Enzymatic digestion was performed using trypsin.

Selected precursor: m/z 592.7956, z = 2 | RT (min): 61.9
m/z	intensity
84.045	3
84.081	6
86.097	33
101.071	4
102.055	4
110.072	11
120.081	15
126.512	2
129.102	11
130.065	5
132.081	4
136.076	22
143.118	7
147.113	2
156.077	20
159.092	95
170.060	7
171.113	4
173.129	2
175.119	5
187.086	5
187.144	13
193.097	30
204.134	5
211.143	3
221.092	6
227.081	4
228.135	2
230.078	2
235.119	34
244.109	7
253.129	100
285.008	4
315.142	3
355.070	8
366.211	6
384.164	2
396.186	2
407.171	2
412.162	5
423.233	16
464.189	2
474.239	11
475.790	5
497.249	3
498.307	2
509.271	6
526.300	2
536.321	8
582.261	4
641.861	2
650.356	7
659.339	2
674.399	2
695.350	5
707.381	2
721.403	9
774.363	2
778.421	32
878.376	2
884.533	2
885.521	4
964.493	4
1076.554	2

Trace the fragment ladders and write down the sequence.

Precursor m/z 592.7956, charge 2+, neutral mass 1183.577 Da.

y series, read from the C-terminus, starting from water plus a proton (19.018):
y1 156.077: +137.059 = H
y2 253.129: +97.052 = P
y3 366.211: +113.082 = L/I
y4 423.233: +57.022 = G
y5 536.321: +113.088 = L/I
y6 650.356: +114.035 = N
y7 721.403: +71.047 = A
y8 778.421: +57.018 = G
y9 964.493: +186.072 = W
From the final y ion to the whole peptide (MH+): 220.09 = tentatively G + Y, order unknown

For the b series, read from the N-terminus and start from a proton (1.007):
b2 221.092: +220.085 = tentatively G + Y, order unknown
b3 407.171: +186.079 = W
b4 464.189: +57.018 = G

Putting the steps together: (220.085 Da)WGANLGLPH. This is not a full sequence. Any L could be I.

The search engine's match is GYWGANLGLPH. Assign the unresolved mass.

GY weighs 220.085, for the gap of 220.085.
Peptide mass: 1183.577 Da (calculated).

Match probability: 0.99
Peak annotations:
ion	m/z
y1	156.08
y2	253.13
y3	366.21
y4	423.23
y5	536.32
y6	650.36
y7	721.40
y8	778.42
y9	964.49
b2	221.09
b3	407.17
b4	464.19
y2-H2O	235.12
y9-NH3^2	474.24
a2	193.10
internal LG-CO	143.12
internal LG	171.11
internal LP	211.14
internal NL	228.14
internal WG	244.11
L/I immonium	86.10
H immonium	110.07
Y immonium	136.08
W immonium	159.09